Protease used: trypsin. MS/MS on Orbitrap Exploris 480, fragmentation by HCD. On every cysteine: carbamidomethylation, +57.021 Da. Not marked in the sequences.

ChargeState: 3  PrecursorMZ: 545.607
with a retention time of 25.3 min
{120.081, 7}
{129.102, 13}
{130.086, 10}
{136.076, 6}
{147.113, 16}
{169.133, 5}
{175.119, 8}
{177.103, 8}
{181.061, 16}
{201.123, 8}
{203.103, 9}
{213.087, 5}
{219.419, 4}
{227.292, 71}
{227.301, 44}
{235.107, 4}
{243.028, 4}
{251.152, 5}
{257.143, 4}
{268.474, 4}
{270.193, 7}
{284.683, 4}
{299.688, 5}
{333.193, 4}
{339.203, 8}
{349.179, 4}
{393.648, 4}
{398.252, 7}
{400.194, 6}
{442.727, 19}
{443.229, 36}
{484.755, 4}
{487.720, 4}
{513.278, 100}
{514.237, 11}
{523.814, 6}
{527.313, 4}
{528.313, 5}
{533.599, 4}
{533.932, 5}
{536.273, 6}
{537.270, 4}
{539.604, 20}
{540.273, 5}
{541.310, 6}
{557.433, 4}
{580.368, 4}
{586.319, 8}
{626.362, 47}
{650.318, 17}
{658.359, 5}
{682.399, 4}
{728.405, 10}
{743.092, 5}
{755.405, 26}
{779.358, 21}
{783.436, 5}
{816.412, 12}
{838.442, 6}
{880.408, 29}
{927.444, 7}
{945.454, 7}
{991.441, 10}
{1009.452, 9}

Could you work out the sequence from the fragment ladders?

Precursor m/z 545.607 at 3+ works out to 1633.799 Da neutral mass.

We read the y series from the C-terminus, starting from water plus a proton (19.018):
y1 147.113: +128.095 = K
y ion 536.273: +389.160 = an unassigned stretch
y ion 650.318: +114.045 = N
y ion 779.358: +129.040 = E
y ion 880.408: +101.050 = T
y ion 1009.452: +129.044 = E
Delta (MH+ - last y): 625.35 = an unassigned stretch

b fragments, read from the N-terminus, starting with one proton (1.007):
b2 270.193: +269.186 = possibly L/I + R
b3 398.252: +128.059 = Q
b4 513.278: +115.026 = D
b5 626.362: +113.084 = L/I
b6 755.405: +129.043 = E

Putting the steps together: {269.186}QDLETEN{389.160}K. This is not a full sequence. Any L could be I.

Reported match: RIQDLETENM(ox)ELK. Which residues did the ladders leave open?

Gap 269.186 -> RI (269.185)
Gap 389.160 -> M(ox)EL (389.162)
Whole peptide: calculated 1633.798 Da, measured 1633.799.

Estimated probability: 99%
Fragment annotation: y1 147.11; y4 536.27; y5 650.32; y6 779.36; y7 880.41; y8 1009.45; b2 270.19; b3 398.25; b4 513.28; b4++ 257.14; b5 626.36; b6 755.41; y1-H2O 129.10; y1-NH3 130.09; y5-CH4SO 586.32; y7-CH4SO 816.41; y8-CH4SO 945.45; y8-H2O 991.44; b7-H2O 838.44; parent-H2O+++ 539.60